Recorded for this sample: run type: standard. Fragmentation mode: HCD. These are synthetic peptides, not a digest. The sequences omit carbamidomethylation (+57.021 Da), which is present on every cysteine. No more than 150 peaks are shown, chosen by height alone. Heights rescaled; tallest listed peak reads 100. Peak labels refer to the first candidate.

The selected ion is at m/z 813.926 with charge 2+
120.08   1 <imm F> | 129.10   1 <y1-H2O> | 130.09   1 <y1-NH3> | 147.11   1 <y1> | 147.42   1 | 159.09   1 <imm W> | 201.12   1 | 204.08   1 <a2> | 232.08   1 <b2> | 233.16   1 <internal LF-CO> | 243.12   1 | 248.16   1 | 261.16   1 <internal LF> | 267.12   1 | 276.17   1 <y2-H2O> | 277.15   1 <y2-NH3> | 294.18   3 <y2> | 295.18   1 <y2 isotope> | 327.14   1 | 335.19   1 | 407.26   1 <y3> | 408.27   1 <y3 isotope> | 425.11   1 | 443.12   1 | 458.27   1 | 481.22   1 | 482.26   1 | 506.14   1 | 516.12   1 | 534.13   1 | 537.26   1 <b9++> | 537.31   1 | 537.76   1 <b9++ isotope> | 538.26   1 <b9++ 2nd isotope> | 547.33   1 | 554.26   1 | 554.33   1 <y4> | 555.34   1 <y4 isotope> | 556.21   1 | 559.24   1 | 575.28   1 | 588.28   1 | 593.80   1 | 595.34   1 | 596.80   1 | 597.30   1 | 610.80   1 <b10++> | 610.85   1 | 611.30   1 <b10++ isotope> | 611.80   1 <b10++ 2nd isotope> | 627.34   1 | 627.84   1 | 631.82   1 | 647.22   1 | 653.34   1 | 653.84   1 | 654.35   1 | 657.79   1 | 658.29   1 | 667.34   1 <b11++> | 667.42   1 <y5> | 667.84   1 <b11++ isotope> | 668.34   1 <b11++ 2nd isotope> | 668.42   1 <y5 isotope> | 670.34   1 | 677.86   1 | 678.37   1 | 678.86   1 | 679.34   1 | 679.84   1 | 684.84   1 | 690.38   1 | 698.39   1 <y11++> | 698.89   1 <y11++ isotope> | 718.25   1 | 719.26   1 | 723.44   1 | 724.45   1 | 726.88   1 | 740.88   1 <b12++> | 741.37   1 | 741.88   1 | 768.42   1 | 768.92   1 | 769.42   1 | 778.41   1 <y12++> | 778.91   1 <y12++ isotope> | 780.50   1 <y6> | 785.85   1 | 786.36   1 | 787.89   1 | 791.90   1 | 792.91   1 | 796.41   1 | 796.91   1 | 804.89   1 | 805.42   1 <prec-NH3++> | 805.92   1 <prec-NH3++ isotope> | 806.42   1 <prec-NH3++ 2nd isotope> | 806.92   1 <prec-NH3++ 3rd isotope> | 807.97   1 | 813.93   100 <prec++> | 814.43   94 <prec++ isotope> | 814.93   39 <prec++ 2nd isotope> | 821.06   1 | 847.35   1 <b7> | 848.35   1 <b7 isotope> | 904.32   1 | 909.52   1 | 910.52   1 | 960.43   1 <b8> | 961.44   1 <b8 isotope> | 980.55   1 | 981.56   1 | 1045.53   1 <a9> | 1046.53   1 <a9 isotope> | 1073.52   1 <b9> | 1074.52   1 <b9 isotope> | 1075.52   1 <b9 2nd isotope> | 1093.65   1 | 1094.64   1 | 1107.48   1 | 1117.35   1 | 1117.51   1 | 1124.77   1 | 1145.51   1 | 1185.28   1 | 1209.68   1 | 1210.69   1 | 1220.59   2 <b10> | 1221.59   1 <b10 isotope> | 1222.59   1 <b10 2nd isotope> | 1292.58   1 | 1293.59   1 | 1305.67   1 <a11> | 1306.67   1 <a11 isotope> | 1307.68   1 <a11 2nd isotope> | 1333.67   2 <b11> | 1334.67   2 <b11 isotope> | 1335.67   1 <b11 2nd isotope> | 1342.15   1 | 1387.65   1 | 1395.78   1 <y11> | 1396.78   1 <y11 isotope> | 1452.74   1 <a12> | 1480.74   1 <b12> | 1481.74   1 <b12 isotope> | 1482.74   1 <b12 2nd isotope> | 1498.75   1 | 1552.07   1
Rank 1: ACWGSRELLFLFK
How sure: 98%
Alternative assignments: nothing close